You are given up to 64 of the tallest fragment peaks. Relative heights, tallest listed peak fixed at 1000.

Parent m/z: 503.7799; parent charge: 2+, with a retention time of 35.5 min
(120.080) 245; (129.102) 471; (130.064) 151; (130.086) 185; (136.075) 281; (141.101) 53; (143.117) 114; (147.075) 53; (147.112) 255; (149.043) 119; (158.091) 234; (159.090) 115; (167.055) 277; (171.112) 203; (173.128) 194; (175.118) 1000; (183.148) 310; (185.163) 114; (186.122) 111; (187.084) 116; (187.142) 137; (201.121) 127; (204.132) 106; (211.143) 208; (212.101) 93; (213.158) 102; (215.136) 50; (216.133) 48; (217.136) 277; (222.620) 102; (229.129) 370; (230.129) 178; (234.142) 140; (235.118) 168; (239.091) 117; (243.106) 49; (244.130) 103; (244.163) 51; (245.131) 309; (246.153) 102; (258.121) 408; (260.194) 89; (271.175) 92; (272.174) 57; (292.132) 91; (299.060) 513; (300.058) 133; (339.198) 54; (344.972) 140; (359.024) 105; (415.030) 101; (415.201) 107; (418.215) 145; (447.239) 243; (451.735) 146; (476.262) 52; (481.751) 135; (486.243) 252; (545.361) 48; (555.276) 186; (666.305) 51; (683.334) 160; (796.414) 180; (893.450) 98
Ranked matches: {"LPLQHGWR": 0.99}
Elemental formula: C47H71N15O10; Precursor mass error: -5.5 ppm; Share of listed intensity explained: 27%; From protein: Bromodomain adjacent to zinc finger domain protein 2A (Baz2a, Q91YE5); Residues: 546-553; Taxon: Mus musculus; Order not shown by the fragments: G6-W7
Ions assigned:
m/z 158.09: y1-NH3
m/z 159.09: immonium W
m/z 175.12: y1
m/z 183.15: a2
m/z 211.14: b2
m/z 339.20: PLQ internal
m/z 418.22: y3
m/z 447.24: y7^2
m/z 476.26: PLQH internal
m/z 555.28: y4
m/z 666.31: y5-NH3
m/z 683.33: y5
m/z 796.41: y6

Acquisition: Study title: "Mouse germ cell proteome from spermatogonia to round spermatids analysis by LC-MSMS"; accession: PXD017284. The analysed material came from Mus musculus. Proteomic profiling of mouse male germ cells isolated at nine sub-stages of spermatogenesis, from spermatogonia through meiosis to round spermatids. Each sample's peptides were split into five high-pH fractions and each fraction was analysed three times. Recorded for this sample: material: male germ cells; fraction: fraction 5. The peptides result from digestion with trypsin. Spectra were acquired by HCD fragmentation; the instrument was Q Exactive HF.